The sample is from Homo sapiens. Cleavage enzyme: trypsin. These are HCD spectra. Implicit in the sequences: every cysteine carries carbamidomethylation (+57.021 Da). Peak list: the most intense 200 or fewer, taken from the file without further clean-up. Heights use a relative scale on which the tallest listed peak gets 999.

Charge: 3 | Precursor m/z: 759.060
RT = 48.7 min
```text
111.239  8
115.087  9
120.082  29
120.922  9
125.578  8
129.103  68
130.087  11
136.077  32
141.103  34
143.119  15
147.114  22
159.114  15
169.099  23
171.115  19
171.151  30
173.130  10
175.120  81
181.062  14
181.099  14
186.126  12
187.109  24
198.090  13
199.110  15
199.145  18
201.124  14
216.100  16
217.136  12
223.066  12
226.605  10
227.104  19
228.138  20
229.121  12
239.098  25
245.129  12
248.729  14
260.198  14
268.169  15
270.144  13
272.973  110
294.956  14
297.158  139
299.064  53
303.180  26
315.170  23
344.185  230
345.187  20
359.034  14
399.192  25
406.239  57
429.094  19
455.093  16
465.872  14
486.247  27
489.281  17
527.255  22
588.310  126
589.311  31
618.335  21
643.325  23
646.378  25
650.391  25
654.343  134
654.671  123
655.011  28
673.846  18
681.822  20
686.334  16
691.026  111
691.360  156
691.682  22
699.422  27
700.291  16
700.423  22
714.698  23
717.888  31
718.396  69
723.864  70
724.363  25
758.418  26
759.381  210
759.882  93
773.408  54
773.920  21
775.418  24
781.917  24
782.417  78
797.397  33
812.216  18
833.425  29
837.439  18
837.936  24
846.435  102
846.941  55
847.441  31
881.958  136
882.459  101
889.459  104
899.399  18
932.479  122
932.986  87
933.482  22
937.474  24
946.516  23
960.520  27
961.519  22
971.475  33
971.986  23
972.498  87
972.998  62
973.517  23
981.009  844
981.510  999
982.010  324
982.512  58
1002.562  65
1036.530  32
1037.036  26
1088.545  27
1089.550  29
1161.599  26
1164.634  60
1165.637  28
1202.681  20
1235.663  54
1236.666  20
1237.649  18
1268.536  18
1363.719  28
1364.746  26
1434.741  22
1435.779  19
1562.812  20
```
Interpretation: VSQPTAEQAQAFKNEMQVLR (confidence 99%)
Elemental formula: C97H159N29O32S | Theoretical neutral mass: 2274.1427 Da | Intensity explained: 59% | Bond coverage: 15 of 19 | Organism: Homo sapiens | Measured neutral mass: 2274.158 Da
Peak labels:
- 175.120: y1 +R
- 646.378: y5
- 775.418: y6 +E
- 889.459: y7 +N
- 1164.634: y9 +FK
- 1235.663: y10 +A
- 618.335: y10^2
- 1363.719: y11 +Q
- 1434.741: y12 +A
- 717.888: y12^2
- 1562.812: y13 +Q
- 781.917: y13^2
- 846.435: y14^2 +E
- 881.958: y15^2 +A
- 932.479: y16^2 +T
- 981.009: y17^2 +P
- 654.343: y17^3
- 1088.545: y19^2 +SQ
- 187.109: b2 +VS
- 315.170: b3 +Q
- 673.846: y11-NH3^2
- 773.408: y13-NH3^2
- 837.439: y14-H2O^2
- 837.936: y14-NH3^2
- 972.498: y17-NH3^2
- 1036.530: y18-NH3^2
- 169.099: b2-H2O
- 297.158: b3-H2O
- 159.114: a2
- 171.115: int. PT-CO
- 181.099: int. PT-H2O
- 198.090: int. SQ-H2O
- 199.110: int. PT
- 216.100: int. SQ
- 228.138: int. QV
- 270.144: int. PTA
- 399.192: int. PTAE
- 120.082: F immonium
- 846.941: y14^2 iso1
- 847.441: y14^2 iso2
- 882.459: y15^2 iso1
- 932.986: y16^2 iso1
- 933.482: y16^2 iso2
- 972.998: y17-NH3^2 iso1
- 981.510: y17^2 iso1
- 982.010: y17^2 iso2
- 982.512: y17^2 iso3
- 1037.036: y18-NH3^2 iso1
- 1165.637: y9 iso1
- 1236.666: y10 iso1